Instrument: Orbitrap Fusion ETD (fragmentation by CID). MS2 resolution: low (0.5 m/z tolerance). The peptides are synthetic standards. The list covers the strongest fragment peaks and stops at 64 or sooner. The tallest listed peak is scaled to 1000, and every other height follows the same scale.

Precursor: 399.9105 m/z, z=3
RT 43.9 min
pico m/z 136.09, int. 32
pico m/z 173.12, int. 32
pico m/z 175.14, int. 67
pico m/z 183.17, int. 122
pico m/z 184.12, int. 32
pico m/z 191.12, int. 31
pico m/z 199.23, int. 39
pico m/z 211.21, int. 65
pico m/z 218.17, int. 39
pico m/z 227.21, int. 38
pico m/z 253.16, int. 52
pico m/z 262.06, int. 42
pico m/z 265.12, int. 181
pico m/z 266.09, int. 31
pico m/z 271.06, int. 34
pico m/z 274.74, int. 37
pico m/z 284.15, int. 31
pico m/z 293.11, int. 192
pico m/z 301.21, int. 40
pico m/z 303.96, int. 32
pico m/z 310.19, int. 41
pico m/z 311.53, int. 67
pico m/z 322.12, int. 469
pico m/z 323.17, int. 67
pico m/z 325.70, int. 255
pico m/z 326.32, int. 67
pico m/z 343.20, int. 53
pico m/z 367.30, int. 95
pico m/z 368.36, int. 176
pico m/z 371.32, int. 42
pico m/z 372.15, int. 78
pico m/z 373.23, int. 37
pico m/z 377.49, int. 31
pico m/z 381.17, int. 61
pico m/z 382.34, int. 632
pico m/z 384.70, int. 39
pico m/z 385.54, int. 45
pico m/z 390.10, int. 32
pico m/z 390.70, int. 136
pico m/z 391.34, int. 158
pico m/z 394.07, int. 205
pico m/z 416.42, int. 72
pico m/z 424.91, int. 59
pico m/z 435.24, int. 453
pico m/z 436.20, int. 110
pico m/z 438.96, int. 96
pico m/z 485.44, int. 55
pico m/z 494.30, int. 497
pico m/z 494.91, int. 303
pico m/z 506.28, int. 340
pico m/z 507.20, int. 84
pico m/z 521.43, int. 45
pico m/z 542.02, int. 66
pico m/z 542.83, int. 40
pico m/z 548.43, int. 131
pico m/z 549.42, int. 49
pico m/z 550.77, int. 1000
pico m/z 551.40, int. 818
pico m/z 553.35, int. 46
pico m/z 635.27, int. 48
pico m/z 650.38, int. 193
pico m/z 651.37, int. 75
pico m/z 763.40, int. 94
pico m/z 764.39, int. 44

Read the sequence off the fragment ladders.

Converting the precursor at m/z 399.9105 (3+) to neutral mass gives 1196.710 Da.

y ions: C-terminus first, starting mass water plus a proton (19.018):
y1 175.14: +156.12 = R
y2 322.12: +146.98 = F
y3 435.24: +113.12 = L/I
y4 548.43: +113.19 = L/I
Difference between MH+ and the last y ion: 649.29 = unidentified residues

b series, N-terminal residue first, counted from a proton (1.007):
b2 211.21: +210.20 = tentatively L/I + P, order unknown
b3 367.30: +156.09 = R
b5 521.43: +154.13 = tentatively G + P, order unknown
b6 650.38: +128.95 = E
b7 763.40: +113.02 = L/I
Last b ion to whole peptide (MH+, less water): 416.31 = unidentified residues

Sequence with mass gaps: [210.20 Da]R[154.13 Da]ELLFR. Read L as L or I.

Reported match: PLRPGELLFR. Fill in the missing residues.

210.20 Da is PL, whose residues add up to 210.137.
154.13 Da is PG, whose residues add up to 154.074.
Whole peptide: calculated 1196.703 Da, measured 1196.710.

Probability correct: 99%
Explained peaks:
ion	m/z
y1	175.14
a2	183.17
b2	211.21
y2	322.12
b6++	325.70
b3	367.30
b7++	382.34
prec-H2O+++	394.07
y7++	416.42
y3	435.24
y3 isotope	436.20
b8++	438.96
y8++	494.30
b5	521.43
y4	548.43
y4 isotope	549.42
y9++	550.77
b6	650.38
b6 isotope	651.37
b7	763.40
b7 isotope	764.39